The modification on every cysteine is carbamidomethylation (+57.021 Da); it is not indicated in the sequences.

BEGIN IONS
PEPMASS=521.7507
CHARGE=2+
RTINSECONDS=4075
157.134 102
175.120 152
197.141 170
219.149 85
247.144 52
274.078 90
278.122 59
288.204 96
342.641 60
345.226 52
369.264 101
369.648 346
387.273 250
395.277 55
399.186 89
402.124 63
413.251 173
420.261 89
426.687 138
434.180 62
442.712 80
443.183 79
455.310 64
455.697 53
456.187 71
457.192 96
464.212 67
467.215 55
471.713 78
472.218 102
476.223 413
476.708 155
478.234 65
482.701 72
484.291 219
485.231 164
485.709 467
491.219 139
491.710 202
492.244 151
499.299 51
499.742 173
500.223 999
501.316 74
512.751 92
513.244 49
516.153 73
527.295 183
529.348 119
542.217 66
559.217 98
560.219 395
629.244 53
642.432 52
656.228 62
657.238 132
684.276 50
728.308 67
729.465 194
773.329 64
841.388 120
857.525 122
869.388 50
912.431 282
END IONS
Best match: VFLENVIR with an iron(III) ion in place of three protons (+52.911 Da); the site is not settled (prob. 0.20); alternatively VFLENVLR and an iron(III) ion in place of three protons (+52.911 Da), position not fixed by the fragments (prob. 0.20)
I/L variants: identical fragment masses.
Fragment matches (top candidate):
y_1	175.120
y_2	288.204
y_3	387.273
y_4	501.316
y_7^2	472.218
b_2	247.144
b_5	656.228
y_3-H2O	369.264
y_4-NH3	484.291
a_2	219.149

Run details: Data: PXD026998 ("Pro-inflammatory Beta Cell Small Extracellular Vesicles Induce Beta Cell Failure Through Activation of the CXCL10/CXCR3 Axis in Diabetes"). The sample was sourced from Mus musculus. Sample details: strain: MIN6; material: small extracellular vesicles from beta cells. The digesting enzyme was trypsin. Measured on Orbitrap Fusion Lumos (HCD).